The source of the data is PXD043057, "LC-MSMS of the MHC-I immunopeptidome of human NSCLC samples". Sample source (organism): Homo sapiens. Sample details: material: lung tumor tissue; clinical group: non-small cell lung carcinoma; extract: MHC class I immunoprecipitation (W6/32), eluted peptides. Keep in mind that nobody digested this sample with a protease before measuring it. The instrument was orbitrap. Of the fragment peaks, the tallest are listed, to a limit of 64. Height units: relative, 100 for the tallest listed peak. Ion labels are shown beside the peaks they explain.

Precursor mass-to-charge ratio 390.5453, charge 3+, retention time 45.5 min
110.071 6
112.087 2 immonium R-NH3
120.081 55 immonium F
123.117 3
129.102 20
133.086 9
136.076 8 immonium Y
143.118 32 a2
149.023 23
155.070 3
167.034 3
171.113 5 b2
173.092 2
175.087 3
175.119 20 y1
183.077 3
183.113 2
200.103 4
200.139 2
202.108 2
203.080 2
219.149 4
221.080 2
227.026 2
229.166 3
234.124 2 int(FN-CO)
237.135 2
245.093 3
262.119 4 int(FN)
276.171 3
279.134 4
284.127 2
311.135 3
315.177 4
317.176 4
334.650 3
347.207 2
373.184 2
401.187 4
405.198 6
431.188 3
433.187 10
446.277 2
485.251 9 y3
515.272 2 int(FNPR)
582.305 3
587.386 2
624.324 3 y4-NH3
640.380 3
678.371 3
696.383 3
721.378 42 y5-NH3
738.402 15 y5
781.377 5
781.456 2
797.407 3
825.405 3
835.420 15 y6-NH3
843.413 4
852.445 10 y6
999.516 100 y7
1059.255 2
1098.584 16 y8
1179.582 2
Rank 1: AVFNPRFYR
Confidence: 99%
Modifications: none
Explained intensity: 64%
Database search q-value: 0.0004
Source protein: Macrophage metalloelastase (MMP12, P39900)
Protein positions: 383-391
Organism: Homo sapiens